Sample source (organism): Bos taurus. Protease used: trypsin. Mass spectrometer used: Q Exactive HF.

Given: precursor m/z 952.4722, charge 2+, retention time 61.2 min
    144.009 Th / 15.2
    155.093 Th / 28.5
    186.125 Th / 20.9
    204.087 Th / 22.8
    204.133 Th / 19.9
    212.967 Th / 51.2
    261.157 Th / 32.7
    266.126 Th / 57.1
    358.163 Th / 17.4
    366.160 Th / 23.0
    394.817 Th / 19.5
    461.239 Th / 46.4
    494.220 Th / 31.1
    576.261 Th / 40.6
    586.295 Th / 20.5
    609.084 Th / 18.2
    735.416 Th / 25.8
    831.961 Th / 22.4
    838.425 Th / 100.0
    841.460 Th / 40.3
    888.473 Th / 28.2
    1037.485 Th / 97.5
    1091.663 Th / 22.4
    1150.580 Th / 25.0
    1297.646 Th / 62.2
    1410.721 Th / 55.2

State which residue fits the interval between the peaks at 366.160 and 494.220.
The gap is 128.060, which matches glutamine (Q), residue mass 128.059.

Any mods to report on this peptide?
None.

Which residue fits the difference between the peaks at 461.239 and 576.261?
A residue mass of 115.027, that of aspartate (D), matches the observed gap of 115.022.

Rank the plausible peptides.
MPHQLFIGGTFVDAEGGK 99%

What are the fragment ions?
y2-H2O at 186.13, y2 at 204.13, y3 at 261.16, int(HQ) at 266.13, b3 at 366.16, y5 at 461.24, b4 at 494.22, y6 at 576.26, y16++ at 838.43, y11 at 1037.49, y12 at 1150.58, y13 at 1297.65, y14 at 1410.72

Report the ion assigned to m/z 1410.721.
m/z 1410.721 is assigned as y14, that is, the last 14 residues (LFIGGTFVDAEGGK), charge 1+.

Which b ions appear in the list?
b3 and b4.

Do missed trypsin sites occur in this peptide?
None.